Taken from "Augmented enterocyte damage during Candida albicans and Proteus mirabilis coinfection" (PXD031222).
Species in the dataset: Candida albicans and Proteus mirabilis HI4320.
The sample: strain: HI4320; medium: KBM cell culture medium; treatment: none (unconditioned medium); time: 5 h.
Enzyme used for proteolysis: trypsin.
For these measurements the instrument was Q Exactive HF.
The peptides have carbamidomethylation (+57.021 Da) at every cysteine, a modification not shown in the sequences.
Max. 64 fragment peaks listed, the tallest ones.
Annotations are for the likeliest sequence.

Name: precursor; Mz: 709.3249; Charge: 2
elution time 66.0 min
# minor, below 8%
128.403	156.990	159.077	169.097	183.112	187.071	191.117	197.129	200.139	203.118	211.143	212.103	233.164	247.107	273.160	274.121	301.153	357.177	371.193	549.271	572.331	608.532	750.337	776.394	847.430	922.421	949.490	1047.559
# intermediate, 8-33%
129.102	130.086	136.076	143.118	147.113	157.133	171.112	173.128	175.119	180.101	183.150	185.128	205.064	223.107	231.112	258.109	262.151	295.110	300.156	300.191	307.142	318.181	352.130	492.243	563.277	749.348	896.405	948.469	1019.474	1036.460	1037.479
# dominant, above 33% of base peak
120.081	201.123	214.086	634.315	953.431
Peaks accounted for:
175.119  y1
262.151  y2
492.243  y4
563.277  y5
634.315  y6
749.348  y7
896.405  y8
953.431  y9
171.112  b2
318.181  b3
143.118  a2
159.077  int(DA-CO)
187.071  int(DA)
205.064  int(M[Oxidation]G)
258.109  int(DAA)
295.110  int(FM[Oxidation])
352.130  int(FM[Oxidation]G)
120.081  Imm-F
Putative peptide: VAFM[Oxidation]GFDAATESR (99%)
Modified residues: oxidation on M4; Theoretical neutral mass: 1416.6344 Da; Explained intensity: 48%; Backbone bonds with an ion: 10 of 12; Protein: UPF0304 protein PMI1769 (PMI1769, B4EZD7); Residues: 91-103; Protein's organism: Proteus mirabilis; Measured neutral mass: 1416.635 Da; Stretches of unproven order: V1-A2, T10-E11